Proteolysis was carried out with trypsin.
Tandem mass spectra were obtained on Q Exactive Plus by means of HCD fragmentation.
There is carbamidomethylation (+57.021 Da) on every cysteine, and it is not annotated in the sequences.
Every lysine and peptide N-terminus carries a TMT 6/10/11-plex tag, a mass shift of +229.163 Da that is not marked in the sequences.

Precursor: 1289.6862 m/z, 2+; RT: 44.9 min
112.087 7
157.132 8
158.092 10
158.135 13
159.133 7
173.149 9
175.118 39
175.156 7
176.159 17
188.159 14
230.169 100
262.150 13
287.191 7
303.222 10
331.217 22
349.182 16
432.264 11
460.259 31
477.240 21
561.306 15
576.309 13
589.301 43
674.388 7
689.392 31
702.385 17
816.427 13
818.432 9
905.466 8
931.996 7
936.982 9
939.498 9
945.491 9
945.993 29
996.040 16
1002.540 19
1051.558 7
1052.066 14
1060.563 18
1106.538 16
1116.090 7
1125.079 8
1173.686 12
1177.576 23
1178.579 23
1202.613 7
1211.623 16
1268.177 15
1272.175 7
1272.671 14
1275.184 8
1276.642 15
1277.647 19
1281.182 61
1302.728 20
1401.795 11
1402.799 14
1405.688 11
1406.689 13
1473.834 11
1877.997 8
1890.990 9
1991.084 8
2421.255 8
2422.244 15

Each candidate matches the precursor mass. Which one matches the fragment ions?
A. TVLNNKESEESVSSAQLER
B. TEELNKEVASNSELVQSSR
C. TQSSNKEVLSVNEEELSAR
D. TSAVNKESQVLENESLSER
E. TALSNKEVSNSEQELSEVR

TEELNKEVASNSELVQSSR, candidate B. Count of matched b and y ions: 4 for A, 21 for B, 5 for C, 4 for D and 4 for E.

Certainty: 99%
Explained peaks: 175.12 (y(1) +R) | 262.15 (y(2) +S) | 349.18 (y(3) +S) | 477.24 (y(4) +Q) | 576.31 (y(5) +V) | 689.39 (y(6) +L) | 818.43 (y(7) +E) | 905.47 (y(8) +S) | 1106.54 (y(10) +SN) | 1177.58 (y(11) +A) | 1276.64 (y(12) +V) | 1405.69 (y(13) +E) | 331.22 (b(1) +T) | 460.26 (b(2) +E) | 589.30 (b(3) +E) | 702.39 (b(4) +L) | 816.43 (b(5) +N) | 1173.69 (b(6) +K) | 1302.73 (b(7) +E) | 1401.80 (b(8) +V) | 945.49 (b(13)^2) | 158.09 (y(1)-NH3) | 936.98 (b(13)-NH3^2) | 303.22 (a(1)) | 432.26 (a(2)) | 561.31 (a(3)) | 674.39 (a(4)) | 1281.18 (precursor-NH3^2) | 112.09 (R-NH3 immonium) | 230.17 (whole tag) | 1178.58 (y(11) M+1) | 1277.65 (y(12) M+1) | 1402.80 (b(8) M+1) | 1406.69 (y(13) M+1)